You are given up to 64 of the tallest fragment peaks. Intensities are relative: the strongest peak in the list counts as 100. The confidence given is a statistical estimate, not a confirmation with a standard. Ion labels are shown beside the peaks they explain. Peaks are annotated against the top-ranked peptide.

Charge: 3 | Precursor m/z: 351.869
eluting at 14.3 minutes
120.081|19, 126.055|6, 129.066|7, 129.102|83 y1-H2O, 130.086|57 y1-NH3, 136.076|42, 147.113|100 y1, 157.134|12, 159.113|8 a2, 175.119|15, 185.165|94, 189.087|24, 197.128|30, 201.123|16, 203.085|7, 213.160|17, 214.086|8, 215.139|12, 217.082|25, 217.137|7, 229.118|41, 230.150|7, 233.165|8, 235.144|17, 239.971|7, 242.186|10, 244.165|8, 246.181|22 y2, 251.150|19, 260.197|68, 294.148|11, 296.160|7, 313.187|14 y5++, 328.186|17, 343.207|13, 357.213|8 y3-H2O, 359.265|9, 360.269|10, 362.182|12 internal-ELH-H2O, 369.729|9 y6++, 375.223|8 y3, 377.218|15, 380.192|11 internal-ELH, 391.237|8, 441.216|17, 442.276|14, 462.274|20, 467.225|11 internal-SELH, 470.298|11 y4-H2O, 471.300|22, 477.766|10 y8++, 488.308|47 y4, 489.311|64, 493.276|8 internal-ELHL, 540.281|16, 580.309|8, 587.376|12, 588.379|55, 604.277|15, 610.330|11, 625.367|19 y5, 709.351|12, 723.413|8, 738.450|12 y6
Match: VSELHLEVK
Est. probability: 0.99
Modified residues: none | Elemental formula: C47H80N12O15 | Calculated mass: 1052.5866 Da | Matched intensity: 34% | Protein match: Protein kinase C and casein kinase substrate in neurons protein 2 (PACSIN2, Q9UNF0) | Organism: Homo sapiens | Order taken from the database: S2-E3

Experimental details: Organism of origin: Homo sapiens. Sample conditions: material: oocyte (single cell); time: germinal vesicle stage; treatment: none (immature). The digestion used trypsin. The measurements used Q Exactive HF as the mass spectrometer and HCD for fragmentation.